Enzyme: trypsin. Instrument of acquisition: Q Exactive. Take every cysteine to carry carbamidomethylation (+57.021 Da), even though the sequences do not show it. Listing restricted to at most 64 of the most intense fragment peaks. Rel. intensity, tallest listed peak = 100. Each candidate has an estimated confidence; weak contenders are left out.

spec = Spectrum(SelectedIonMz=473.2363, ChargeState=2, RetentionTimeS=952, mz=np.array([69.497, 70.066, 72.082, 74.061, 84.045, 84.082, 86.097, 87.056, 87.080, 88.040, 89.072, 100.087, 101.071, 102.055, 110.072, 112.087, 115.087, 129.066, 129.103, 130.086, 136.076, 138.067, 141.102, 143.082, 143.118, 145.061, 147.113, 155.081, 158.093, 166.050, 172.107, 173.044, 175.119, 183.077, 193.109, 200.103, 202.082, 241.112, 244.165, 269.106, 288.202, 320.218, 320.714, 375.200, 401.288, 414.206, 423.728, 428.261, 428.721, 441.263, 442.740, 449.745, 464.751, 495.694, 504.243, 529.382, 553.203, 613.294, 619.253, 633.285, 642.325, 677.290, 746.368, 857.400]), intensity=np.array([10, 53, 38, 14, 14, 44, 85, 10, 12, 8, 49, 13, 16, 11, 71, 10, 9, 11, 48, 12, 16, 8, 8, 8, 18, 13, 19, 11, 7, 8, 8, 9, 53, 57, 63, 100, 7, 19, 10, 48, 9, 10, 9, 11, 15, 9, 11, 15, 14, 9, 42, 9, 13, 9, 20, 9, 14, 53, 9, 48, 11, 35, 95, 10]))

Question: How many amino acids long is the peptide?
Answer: 8 residues long.

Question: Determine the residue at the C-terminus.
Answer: Arginine, i.e. R.

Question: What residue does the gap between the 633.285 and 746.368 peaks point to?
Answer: For a gap of 113.083, the match is leucine or isoleucine (L/I), with residue mass 113.084.

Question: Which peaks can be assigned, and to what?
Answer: b2 (200.10); y6 (746.37); L/I immonium (86.10); b2-NH3 (183.08); y1 (175.12); y5 (633.29); y4 (504.24); Q immonium (101.07); E-H2O immonium (84.05); y3 (375.20); E immonium (102.06); y7-NH3 (857.40); R-NH3 immonium (112.09); a2 (172.11); y1-NH3 (158.09)

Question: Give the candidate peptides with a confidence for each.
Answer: {"AQIEEAER": "secure"}

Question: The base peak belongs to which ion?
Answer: The m/z 200.103 peak is b2, meaning the first 2 residues (AQ), charge 1+.

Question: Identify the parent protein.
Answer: Replicative DNA helicase (alr_2, A0A9W6GUX7, Methylocystis echinoides), residues 156 to 163 (other genes whose proteins hold it: 2).

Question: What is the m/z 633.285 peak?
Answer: Ion: y5. m/z: 633.285. Corresponds to the last 5 residues (EEAER), charge 1+.